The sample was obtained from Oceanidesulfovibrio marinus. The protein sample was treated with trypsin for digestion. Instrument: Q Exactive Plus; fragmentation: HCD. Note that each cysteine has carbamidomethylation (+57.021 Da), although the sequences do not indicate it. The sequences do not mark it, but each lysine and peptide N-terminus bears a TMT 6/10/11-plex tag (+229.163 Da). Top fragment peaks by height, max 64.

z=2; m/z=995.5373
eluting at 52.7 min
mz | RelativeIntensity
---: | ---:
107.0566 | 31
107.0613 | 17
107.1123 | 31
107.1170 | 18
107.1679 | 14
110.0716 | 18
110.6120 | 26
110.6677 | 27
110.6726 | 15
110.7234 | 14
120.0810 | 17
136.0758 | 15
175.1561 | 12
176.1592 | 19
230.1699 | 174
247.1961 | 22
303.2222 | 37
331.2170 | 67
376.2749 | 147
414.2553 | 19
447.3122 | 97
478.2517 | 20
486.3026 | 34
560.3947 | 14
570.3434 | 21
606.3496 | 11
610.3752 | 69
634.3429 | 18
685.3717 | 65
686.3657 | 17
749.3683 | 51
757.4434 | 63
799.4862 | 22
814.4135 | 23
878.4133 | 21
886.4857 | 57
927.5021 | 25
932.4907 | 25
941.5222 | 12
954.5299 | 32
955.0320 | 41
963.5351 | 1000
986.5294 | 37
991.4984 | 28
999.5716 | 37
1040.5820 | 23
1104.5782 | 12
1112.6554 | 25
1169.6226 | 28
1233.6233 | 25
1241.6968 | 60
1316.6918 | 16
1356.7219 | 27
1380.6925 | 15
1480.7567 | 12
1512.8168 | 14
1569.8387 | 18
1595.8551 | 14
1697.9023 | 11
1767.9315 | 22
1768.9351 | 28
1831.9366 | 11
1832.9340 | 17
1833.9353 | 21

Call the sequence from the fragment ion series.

The precursor, m/z 995.5373 with charge state 2+, has neutral mass 1989.060 Da.

y series, read from the C-terminus, beginning at water plus a proton (19.018):
y1 376.2749: +357.2571 = K(+229.16)
y2 447.3122: +71.0373 = A
y3 610.3752: +163.0630 = Y
y4 757.4434: +147.0682 = F
y5 886.4857: +129.0423 = E
y6 999.5716: +113.0859 = L/I
y7 1112.6554: +113.0838 = L/I
y8 1241.6968: +129.0414 = E
y9 1356.7219: +115.0251 = D
y ion 1512.8168: +156.0949 = possibly R, or G + V
From the final y ion to the full peptide (MH+): 477.25 = possibly M(+15.99) + T, after taking off the terminal +229.16

b ladder (N-terminus first), start = proton (1.007):
b1 331.2170: +330.2097 = T with the terminal +229.16
b2 478.2517: +147.0347 = M(+15.99)
b ion 634.3429: +156.0912 = possibly R, or G + V
b ion 749.3683: +115.0254 = D
b ion 878.4133: +129.0450 = E
b ion 991.4984: +113.0851 = L/I
b ion 1104.5782: +113.0798 = L/I
b ion 1233.6233: +129.0451 = E
b ion 1380.6925: +147.0692 = F
From the final b ion to the whole peptide (MH+ minus water): 591.36 = a gap, left open

Result: TM(ox)[156.0912 Da]DELLEFYAK, incomplete where a mass is shown. Read L as L or I.

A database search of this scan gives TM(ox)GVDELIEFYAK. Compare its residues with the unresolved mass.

GV weighs 156.090, for the gap of 156.0912.
The whole peptide comes to 1989.053 Da, against 1989.060 measured.

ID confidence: 0.99
Interpreted peaks: 376.2749 [y1], 447.3122 [y2], 610.3752 [y3], 757.4434 [y4], 886.4857 [y5], 999.5716 [y6], 1112.6554 [y7], 1241.6968 [y8], 1356.7219 [y9], 1512.8168 [y11], 331.2170 [b1], 478.2517 [b2], 634.3429 [b4], 749.3683 [b5], 878.4133 [b6], 991.4984 [b7], 1104.5782 [b8], 1233.6233 [b9], 1380.6925 [b10], 1595.8551 [y12-64], 414.2553 [b2-64], 570.3434 [b4-64], 685.3717 [b5-64], 814.4135 [b6-64], 927.5021 [b7-64], 1040.5820 [b8-64], 1169.6226 [b9-64], 1316.6918 [b10-64], 303.2222 [a1], 606.3496 [a4], 963.5351 [prec-64(2+)], 986.5294 [prec-18(2+)], 120.0810 [F immonium], 136.0758 [Y immonium], 230.1699 [intact tag]